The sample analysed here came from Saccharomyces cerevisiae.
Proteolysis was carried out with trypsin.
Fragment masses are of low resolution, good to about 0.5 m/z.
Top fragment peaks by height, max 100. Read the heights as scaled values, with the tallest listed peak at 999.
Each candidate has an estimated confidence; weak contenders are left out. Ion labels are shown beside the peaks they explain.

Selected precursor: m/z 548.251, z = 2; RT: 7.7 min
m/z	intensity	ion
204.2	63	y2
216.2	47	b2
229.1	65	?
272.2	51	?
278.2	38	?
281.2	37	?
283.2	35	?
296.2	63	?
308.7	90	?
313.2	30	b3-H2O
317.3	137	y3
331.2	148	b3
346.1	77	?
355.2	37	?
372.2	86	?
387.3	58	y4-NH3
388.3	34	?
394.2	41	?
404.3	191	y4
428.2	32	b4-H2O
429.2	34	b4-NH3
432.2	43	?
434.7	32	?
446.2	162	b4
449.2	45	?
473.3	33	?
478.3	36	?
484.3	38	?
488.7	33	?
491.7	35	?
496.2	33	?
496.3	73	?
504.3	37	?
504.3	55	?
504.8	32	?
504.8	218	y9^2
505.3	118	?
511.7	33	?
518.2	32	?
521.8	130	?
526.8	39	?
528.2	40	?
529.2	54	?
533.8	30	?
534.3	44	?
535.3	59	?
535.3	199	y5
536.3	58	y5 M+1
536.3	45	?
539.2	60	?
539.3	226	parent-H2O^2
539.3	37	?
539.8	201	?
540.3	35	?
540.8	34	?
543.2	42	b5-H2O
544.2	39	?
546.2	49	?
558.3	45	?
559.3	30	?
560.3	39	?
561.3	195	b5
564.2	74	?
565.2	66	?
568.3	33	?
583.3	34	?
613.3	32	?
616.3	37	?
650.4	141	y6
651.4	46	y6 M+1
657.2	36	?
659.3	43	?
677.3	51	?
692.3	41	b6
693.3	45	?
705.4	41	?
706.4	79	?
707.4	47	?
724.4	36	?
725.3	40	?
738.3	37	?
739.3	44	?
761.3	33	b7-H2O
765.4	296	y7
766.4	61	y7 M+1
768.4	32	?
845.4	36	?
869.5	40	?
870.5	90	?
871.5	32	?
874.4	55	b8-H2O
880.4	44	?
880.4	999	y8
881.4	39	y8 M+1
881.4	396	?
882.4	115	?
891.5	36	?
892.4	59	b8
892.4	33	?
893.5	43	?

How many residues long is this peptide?
10 residues.

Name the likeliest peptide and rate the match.
1. SKDDDMSLGK - near certain

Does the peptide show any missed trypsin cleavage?
It contains 1, located after K2.